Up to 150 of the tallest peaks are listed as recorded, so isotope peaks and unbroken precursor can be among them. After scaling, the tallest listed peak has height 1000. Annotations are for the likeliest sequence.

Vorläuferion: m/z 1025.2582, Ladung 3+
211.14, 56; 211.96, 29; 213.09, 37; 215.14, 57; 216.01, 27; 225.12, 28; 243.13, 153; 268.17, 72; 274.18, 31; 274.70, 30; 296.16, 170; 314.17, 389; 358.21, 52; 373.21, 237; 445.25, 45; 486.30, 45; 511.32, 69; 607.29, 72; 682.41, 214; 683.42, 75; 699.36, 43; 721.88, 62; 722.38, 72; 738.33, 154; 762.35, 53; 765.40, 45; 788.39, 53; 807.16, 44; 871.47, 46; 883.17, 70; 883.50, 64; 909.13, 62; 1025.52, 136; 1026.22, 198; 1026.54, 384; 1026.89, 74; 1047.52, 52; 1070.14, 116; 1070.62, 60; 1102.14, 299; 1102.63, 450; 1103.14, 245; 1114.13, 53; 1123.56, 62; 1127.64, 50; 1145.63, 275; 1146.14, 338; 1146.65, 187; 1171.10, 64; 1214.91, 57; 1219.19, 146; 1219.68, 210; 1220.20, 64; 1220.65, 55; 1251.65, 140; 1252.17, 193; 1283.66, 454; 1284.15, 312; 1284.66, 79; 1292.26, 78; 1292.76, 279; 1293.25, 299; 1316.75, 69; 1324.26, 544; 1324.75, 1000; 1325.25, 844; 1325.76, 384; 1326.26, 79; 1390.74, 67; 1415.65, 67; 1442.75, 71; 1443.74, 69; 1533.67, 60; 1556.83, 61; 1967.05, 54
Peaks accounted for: 1324.75 = y25(2+) M+1, 1325.25 = y25(2+) M+2, 1324.26 = y25(2+), 314.17 = b3, 1325.76 = y25(2+) M+3, 1146.14 = y22(2+) M+1, 1102.14 = y21(2+), 1145.63 = y22(2+), 373.21 = y3, 682.41 = y6, 1219.68 = y23(2+) M+1, 1146.65 = y22(2+) M+2, 296.16 = b3-H2O, 243.13 = b2, 1219.19 = y23(2+), 1292.26 = y25-CH4SO(2+), 683.42 = y6 M+1, 268.17 = int(VPA), 1220.20 = y23(2+) M+2, 215.14 = a2, 358.21 = int(PLF), 445.25 = int(PLFS), 486.30 = y4, 225.12 = b2-H2O
Sequences that fit:
#1 ELALPLFSPATASRVPAM[+15.9949]LPSLLPVLPEK 90%
Elemental formula: C143H237N33O39S | Explained intensity: 52% | Bond coverage: 9 of 28 | From protein: Transcription initiation factor TFIID subunit 3 (TAF3, Q5VWG9) | Residues: 660-688 | Residues whose order the peaks leave open: E1-L2, P5-L6, P9-L23, P24-V25, P27-K29

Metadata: organism=Homo sapiens. Sample conditions: strain: U2OS; treatment: hydroxyurea; time: 24 h; extract: His10-SUMO-2 conjugate purification (denaturing). The digestion used trypsin. Fragmentation method: HCD.